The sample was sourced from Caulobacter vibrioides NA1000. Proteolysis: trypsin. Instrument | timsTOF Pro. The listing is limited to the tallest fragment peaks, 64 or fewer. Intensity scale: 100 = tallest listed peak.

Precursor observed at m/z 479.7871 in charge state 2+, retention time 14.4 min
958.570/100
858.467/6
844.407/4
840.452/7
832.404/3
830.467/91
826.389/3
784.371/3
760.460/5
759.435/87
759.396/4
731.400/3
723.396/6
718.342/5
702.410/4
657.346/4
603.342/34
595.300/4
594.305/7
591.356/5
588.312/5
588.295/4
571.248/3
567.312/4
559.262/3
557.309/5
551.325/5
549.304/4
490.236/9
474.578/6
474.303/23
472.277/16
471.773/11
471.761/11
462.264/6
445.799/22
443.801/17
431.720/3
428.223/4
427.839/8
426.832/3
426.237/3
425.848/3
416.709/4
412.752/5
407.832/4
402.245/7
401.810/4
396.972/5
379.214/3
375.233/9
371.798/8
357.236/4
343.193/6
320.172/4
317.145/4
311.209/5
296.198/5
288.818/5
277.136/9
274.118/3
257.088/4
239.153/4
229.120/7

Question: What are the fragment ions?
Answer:
y6-NH3++	343.19
y3+	375.23
y4+	474.30
b6-NH3+	567.31
y5+	603.34
y6+	702.41
y7+	759.44
y8+	830.47

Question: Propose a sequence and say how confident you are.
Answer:
  KAGVEVLSR 99%